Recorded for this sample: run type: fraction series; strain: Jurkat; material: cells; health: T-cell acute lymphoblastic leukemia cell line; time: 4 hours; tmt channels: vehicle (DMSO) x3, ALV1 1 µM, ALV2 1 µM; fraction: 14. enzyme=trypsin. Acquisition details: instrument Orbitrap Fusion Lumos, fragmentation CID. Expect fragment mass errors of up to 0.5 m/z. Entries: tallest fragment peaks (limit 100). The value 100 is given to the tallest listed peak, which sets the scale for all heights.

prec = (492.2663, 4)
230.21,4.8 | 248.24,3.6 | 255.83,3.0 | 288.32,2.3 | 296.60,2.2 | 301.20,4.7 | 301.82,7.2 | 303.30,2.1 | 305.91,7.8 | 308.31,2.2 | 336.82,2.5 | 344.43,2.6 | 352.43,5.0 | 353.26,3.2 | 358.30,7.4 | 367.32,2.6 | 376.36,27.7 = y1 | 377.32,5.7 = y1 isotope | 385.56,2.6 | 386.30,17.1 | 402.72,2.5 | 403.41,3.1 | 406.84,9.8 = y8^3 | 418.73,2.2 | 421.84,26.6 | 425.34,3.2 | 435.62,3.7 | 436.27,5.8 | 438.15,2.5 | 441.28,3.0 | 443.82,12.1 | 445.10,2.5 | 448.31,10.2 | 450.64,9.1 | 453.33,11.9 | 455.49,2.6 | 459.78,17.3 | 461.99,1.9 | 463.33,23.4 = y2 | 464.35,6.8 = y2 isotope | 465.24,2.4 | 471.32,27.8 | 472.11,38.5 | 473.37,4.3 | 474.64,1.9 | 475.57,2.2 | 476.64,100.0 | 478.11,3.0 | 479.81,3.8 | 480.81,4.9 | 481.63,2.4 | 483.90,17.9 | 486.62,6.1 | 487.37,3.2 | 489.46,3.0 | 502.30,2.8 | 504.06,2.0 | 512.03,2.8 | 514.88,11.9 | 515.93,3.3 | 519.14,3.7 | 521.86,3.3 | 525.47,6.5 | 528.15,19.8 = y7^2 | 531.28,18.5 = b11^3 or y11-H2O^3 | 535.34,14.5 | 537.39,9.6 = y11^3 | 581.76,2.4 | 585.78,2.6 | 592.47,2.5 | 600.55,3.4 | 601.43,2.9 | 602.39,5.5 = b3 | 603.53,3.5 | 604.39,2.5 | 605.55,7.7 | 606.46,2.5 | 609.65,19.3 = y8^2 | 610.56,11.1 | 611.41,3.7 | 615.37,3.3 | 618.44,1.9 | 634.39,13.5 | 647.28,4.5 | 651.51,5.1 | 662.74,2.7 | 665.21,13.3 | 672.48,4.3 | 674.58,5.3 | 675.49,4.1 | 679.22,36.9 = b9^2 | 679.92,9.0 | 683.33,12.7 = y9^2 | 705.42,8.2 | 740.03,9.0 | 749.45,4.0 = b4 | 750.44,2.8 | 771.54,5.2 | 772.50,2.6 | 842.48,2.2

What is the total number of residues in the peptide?
Residues: 12.

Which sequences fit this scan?
[+229.1629]-QPM[+15.9949]FYHLGHFSK[+229.1629] [confident]

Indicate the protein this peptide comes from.
Lysosomal acid glucosylceramidase (GBA1, P04062), residues 453 to 464.

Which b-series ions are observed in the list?
b3, b4 and b9.

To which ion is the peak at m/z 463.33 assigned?
The signal at m/z 463.33 is annotated y2: the last 2 residues (SK), charge 1+.

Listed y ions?
y1, y2, y7, y8, y9 and y11.